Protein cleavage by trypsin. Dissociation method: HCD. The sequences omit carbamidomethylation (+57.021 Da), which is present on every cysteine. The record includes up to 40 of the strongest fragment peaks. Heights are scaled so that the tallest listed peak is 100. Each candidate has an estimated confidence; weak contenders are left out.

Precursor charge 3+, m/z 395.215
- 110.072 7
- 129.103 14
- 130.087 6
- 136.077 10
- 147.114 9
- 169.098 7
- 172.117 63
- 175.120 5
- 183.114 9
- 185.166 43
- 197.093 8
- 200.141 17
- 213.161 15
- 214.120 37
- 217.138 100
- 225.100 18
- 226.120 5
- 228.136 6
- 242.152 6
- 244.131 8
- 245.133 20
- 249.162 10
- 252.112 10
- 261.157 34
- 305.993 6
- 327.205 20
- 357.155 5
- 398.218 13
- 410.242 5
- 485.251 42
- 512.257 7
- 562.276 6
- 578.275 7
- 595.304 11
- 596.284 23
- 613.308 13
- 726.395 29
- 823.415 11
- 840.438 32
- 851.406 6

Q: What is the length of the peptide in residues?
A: 10 residues long.

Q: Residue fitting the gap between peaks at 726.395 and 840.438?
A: A residue mass of 114.043, that of asparagine (N), matches the observed gap of 114.043.

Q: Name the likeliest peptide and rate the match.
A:
  MLVNLQSHNK 0.99

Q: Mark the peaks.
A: 110.072: immonium H; 129.103: y1-H2O; 130.087: y1-NH3; 147.114: y1; 185.166: internal-LV-CO; 200.141: internal-NL-CO; 213.161: internal-LV; 214.120: internal-VN; 217.138: a2; 225.100: internal-SH; 228.136: internal-NL; 242.152: internal-LQ; 244.131: y2-NH3; 245.133: b2; 252.112: internal-HN; 261.157: y2; 327.205: internal-LVN; 398.218: y3; 485.251: y4; 595.304: y5-H2O; 596.284: y5-NH3; 613.308: y5; 726.395: y6; 823.415: y7-NH3; 840.438: y7

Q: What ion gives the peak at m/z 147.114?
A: That peak, m/z 147.114, is y1: the last residue (K), charge 1+.

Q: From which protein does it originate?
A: Olfactory receptor 1D2 (OR1D2, P34982), residues 81 to 90.